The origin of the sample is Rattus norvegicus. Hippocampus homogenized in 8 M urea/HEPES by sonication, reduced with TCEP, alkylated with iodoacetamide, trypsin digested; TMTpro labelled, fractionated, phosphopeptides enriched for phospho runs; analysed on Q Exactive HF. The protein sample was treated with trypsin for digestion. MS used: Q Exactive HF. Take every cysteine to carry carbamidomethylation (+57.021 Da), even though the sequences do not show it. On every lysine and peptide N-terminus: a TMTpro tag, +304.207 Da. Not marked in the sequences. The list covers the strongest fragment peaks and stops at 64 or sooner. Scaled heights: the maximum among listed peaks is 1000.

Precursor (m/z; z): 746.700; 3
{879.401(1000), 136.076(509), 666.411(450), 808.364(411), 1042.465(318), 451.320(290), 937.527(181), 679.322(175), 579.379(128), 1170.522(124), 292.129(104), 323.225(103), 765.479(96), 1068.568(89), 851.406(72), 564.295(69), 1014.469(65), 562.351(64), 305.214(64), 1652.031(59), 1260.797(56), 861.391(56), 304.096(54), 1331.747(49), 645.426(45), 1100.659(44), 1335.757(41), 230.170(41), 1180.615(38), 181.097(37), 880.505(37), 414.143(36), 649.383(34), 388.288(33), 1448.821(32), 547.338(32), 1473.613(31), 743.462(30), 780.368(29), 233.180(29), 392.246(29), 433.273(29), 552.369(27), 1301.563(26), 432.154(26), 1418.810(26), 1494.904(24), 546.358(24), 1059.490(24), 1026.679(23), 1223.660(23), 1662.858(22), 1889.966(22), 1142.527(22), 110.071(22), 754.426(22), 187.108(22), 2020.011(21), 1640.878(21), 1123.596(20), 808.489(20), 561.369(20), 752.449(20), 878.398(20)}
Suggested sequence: SGDN(deam)EAYQMGDVSQK
How sure: firm
Other possibilities: -
PTMs: deamidation on N4; Chemical formula: C81[13C]14H150N20[15N]4O35S; Explained intensity: 80%; Bonds covered: 13 of 14; Organism: Rattus norvegicus; Neutral mass: 2237.078 Da
Identified fragments:
* 136.076 = imm Y
* 187.108 = int. VS
* 292.129 = int. YQ
* 304.096 = int. MGD
* 305.214 = intact tag
* 392.246 = b1
* 432.154 = int. QMGD
* 451.320 = y1
* 561.369 = y2-H2O
* 562.351 = y2-NH3
* 564.295 = b3
* 579.379 = y2
* 649.383 = y3-NH3
* 666.411 = y3
* 679.322 = b4
* 765.479 = y4
* 780.368 = a5
* 808.364 = b5
* 851.406 = a6
* 861.391 = b6-H2O
* 879.401 = b6
* 880.505 = y5
* 937.527 = y6
* 1014.469 = a7
* 1042.465 = b7
* 1068.568 = y7
* 1142.527 = a8
* 1170.522 = b8
* 1301.563 = b9
* 1473.613 = b11